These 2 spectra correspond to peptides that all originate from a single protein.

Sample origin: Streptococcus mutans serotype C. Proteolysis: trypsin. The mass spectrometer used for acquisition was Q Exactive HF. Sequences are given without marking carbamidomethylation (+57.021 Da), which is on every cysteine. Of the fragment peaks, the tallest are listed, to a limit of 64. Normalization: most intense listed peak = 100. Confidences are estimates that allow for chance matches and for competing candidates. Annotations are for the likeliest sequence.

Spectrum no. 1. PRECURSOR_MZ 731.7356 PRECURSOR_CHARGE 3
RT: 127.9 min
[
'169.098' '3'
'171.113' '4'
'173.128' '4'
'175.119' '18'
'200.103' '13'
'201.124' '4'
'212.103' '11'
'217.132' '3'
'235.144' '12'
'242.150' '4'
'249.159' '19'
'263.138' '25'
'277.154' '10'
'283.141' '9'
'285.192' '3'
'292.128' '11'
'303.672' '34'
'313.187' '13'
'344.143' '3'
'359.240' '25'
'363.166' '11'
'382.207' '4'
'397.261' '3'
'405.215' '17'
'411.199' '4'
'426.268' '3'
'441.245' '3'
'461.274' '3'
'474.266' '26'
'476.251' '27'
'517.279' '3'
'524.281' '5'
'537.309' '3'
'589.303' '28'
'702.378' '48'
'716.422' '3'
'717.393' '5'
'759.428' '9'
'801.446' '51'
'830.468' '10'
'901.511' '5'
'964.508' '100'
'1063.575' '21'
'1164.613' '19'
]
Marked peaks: internal LG 171.113, internal TV-28 173.128, y1 175.119, internal QA 200.103, internal TV 201.124, internal VY-28 235.144, internal LGA 242.150, a2 249.159, internal VY 263.138, b2 277.154, internal YQ 292.128, internal QAI 313.187, internal LDD 344.143, y3 359.240, internal YQA 363.166, b3 405.215, internal QAIL 426.268, y4 474.266, b4 476.251, y6 702.378, y7 801.446, b8 830.468, b9 901.511, y8 964.508, y9 1063.575, y10 1164.613
Putative IDs:
1) IYQAILGAAQTVYVLDDALR (0.99)

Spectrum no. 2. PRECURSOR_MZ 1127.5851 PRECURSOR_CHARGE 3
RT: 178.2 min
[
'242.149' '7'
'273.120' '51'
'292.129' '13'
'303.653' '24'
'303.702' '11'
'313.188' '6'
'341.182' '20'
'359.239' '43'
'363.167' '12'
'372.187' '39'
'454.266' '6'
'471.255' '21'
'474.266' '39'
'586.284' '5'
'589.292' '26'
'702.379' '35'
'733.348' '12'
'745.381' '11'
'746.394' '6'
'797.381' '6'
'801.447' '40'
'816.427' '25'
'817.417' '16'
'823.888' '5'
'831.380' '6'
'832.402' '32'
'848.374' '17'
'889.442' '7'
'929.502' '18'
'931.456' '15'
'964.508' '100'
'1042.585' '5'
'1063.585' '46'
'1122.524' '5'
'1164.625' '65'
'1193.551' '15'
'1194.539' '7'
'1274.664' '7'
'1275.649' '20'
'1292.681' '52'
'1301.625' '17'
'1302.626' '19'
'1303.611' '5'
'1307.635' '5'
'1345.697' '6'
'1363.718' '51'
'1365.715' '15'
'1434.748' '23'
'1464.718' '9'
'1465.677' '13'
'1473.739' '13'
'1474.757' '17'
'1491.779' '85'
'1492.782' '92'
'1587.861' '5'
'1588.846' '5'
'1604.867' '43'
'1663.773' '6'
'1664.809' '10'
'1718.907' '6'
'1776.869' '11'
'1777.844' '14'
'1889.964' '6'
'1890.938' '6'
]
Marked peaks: internal LGA 242.149, b3 273.120, internal YQ 292.129, internal QAI 313.188, internal PDK 341.182, y3 359.239, internal YQA 363.167, b4 372.187, internal PDKI 454.266, b5 471.255, y4 474.266, b6 586.284, y5 589.292, y6 702.379, b7 733.348, y14^2+ 746.394, y7 801.447, b15-17^2+ 823.888, b15^2+ 832.402, b8 848.374, y8 964.508, y9 1063.585, y10 1164.625, y11-18 1274.664, y11-17 1275.649, y11 1292.681, b12 1301.625, b12 M+1 1302.626, y12-18 1345.697, y12 1363.718, y13 1434.748, y14-17 1474.757, y14 1491.779, y14 M+1 1492.782, y15 1604.867, b15 1663.773, b16 1776.869, b17 1889.964
Putative IDs:
1) SGQVVDFDPDKIYQAILGAAQTVYVLDDALR (0.99)

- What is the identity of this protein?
  ATP-cone domain-containing protein (IGS65_003270, A0AAX1K463).

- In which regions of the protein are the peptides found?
  SGQVVDFDPDKIYQAILGAAQTVYVLDDALR (7-37), IYQAILGAAQTVYVLDDALR (18-37).

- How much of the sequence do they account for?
  31 of 112 residues (28%).